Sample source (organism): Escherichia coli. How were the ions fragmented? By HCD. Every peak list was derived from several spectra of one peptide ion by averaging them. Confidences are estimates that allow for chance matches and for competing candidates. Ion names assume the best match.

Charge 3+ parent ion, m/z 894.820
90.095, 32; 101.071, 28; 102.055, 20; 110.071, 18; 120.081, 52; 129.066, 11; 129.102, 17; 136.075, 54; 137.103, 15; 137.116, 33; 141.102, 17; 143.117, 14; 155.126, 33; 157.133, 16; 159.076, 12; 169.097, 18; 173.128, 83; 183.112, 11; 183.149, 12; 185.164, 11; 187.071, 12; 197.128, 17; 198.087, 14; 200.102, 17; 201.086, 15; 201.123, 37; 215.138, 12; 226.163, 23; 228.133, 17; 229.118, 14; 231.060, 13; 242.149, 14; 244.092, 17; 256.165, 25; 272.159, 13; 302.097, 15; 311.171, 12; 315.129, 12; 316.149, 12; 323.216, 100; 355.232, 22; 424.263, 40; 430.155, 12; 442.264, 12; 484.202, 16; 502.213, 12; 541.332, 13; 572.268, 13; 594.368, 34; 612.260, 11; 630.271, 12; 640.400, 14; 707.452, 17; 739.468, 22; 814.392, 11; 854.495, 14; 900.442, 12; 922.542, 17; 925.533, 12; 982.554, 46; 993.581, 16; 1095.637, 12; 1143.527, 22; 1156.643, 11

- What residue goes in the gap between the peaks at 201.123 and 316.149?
  The peaks are 115.026 apart, matching aspartate (D) with residue mass 115.027.

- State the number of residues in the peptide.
  Peptide length = 26 residues.

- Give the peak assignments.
  101.071: immonium Q, 136.075: immonium Y, 137.116: y1-H2O, 141.102: int. PA-CO, 155.126: y1, 159.076: int. AS, 169.097: int. PA, 173.128: a2, 183.112: b2-H2O, 187.071: int. DA, 197.128: int. LT-H2O, 200.102: int. AQ, 201.123: b2, 215.138: int. LT, 226.163: y2, 228.133: int. IN, 229.118: int. LD, 231.060: int. DD, 242.149: int. QI, 256.165: int. ALA, 272.159: int. GLT, 302.097: int. DDA, 315.129: int. DAQ, 316.149: b3, 323.216: y3, 355.232: int. ALAV, 424.263: y4, 430.155: int. DDAQ, 484.202: b5-H2O, 502.213: b5, 594.368: y6, 612.260: b6-H2O, 630.271: b6, 707.452: y7, 814.392: b8, 922.542: y9, 993.581: y10, 1156.643: y11

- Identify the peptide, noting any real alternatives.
  SLDDAQIALAVINTTYASQIGLTPAK(+8.01)
Confidence: very high, 99%

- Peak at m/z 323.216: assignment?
  The identity of the m/z 323.216 peak is y3: the last 3 residues (PAK), charge 1+.

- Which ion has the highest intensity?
  mz=323.216; ion=y3; description=the last 3 residues (PAK), charge 1+

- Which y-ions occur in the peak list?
  y1, y2, y3, y4, y6, y7, y9, y10 and y11.